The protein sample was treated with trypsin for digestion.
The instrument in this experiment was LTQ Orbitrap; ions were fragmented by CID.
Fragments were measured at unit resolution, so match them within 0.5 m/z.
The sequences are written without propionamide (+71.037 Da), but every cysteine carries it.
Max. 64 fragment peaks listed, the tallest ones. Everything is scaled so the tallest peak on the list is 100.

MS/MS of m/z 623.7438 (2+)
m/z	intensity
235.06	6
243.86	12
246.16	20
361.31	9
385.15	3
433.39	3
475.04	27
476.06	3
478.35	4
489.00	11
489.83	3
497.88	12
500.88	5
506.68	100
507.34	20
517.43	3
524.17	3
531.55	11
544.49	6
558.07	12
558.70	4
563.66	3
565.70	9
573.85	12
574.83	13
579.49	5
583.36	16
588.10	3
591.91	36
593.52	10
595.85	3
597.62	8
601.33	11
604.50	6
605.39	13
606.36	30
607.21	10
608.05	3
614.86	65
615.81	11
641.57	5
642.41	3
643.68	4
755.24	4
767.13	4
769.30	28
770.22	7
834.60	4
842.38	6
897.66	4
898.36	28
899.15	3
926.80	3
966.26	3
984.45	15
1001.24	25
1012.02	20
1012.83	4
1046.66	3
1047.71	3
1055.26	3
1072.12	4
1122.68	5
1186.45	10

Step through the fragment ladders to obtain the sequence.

Precursor (2+) at m/z 623.7438: neutral mass 1245.473 Da.

y series, reading in from the C-terminus, initial value water plus a proton (19.018):
y2 246.16: +227.14 = a gap, perhaps A + R, or K/Q + V, or L/I + N
y3 361.31: +115.15 = D
y4 475.04: +113.73 = N
y6 769.30: +294.26 = a gap, perhaps F + F, or F + M(+15.99), or M + Y, or M(+15.99) + M(+15.99)
y7 898.36: +129.06 = E
Last y ion to MH+: 348.12 = perhaps C(+71.04) + C(+71.04)

b series, read from the N-terminus, starting from a proton (1.007):
b2 235.06: +234.05 = a gap, perhaps A + Y, or F + S, or H + P, or M(+15.99) + S
b ion 1001.24: +766.18 = residues left unassigned
Difference between MH+ less water and the last b ion: 227.23 = a gap, perhaps A + R, or K/Q + V, or L/I + N

Between the cleavages of b 235.06 and y 898.36, by the precursor mass: 114.07 = N

Combined: <234.05>NE<294.26>ND<227.14>. These steps give only the mass of each gap.

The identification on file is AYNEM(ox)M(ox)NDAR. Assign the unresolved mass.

234.05: AY, 234.100 by calculation
294.26: M(ox)M(ox), 294.071 by calculation
227.14: AR, 227.138 by calculation
The whole peptide comes to 1245.475 Da, against 1245.473 measured.

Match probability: 99%
Peak identities:
| m/z | ion |
|---|---|
| 235.06 | b(2) |
| 246.16 | y(2) |
| 361.31 | y(3) |
| 385.15 | y(6)(2+) |
| 475.04 | y(4) |
| 476.06 | y(4) 13C |
| 497.88 | y(8)-H2O(2+) |
| 506.68 | y(8)(2+) |
| 614.86 | parent-H2O(2+) |
| 755.24 | b(6)-NH3 |
| 769.30 | y(6) |
| 770.22 | y(6) 13C |
| 898.36 | y(7) |
| 1001.24 | b(8) |
| 1055.26 | b(9)-NH3 |